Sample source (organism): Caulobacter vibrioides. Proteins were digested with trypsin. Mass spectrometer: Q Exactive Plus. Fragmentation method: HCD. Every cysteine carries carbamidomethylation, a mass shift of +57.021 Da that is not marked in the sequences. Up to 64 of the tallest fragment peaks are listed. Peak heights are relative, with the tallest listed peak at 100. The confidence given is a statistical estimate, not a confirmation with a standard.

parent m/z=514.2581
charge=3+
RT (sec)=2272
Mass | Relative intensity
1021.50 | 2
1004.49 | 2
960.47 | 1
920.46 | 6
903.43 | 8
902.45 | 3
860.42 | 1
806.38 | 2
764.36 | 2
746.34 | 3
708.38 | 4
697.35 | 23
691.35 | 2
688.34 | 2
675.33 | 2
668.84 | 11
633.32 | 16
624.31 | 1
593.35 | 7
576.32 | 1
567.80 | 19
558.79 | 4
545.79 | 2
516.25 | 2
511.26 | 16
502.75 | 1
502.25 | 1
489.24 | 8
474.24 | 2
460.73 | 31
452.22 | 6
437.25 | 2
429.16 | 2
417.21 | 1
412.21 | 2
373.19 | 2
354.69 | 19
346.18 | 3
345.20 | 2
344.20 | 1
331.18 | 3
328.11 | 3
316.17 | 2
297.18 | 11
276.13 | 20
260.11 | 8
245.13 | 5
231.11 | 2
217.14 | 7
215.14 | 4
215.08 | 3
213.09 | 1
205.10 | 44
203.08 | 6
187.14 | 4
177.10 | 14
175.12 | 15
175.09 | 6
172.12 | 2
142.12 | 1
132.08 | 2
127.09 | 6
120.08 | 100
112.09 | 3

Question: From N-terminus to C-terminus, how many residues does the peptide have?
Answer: 13 residues in total.

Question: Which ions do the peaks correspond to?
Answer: {"y1 +R": 175.12, "y4 +YVR": 593.35, "y4++": 297.18, "y5 +D": 708.38, "y5++": 354.69, "y6++ +D": 412.21, "y7 +P": 920.46, "y7++": 460.73, "y8++ +T": 511.26, "y9++ +L": 567.80, "y10++ +M": 633.32, "y11++ +A": 668.84, "y12++ +G": 697.35, "b2 +FG": 205.10, "b3 +A": 276.13, "y4-NH3": 576.32, "y5-NH3": 691.35, "y5-NH3++": 346.18, "y6-NH3": 806.38, "y7-H2O": 902.45, "y7-NH3": 903.43, "y7-NH3++": 452.22, "y8-NH3": 1004.49, "y8-NH3++": 502.75, "y9-H2O++": 558.79, "y10-H2O++": 624.31, "y12-H2O++": 688.34, "b5-H2O": 502.25, "a2": 177.10, "int. AM-CO": 175.09, "int. LT-CO": 187.14, "int. AM": 203.08, "int. PD": 213.09, "int. LT": 215.14, "int. ML-CO": 217.14, "int. ML": 245.13, "int. GAM": 260.11, "int. AML": 316.17, "int. PDD": 328.11, "int. GAML": 373.19, "int. TPDD": 429.16, "int. PDDYVR": 746.34, "R-NH3 immonium": 112.09, "F immonium": 120.08}

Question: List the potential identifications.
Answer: FGAMLTPDDYVRR (high, 99%)

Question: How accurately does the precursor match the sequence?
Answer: The theoretical value, m/z 514.2574, yields a relative error of +1.3 ppm.